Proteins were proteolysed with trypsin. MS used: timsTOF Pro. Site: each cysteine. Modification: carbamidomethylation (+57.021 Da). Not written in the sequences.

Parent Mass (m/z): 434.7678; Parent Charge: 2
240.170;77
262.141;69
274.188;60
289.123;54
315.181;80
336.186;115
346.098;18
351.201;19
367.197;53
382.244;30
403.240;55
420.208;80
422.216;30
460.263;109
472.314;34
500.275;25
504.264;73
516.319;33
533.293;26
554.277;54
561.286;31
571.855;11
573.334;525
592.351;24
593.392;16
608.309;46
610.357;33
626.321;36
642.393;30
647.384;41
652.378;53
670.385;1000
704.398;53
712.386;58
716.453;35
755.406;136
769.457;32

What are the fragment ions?
274.188: y2, 516.319: y4, 573.334: y5, 652.378: y6-H2O, 670.385: y6, 769.457: y7

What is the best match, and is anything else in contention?
VVPGLEVR (0.99)

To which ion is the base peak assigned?
m/z 670.385 is y6: the last 6 residues (PGLEVR), charge 1+.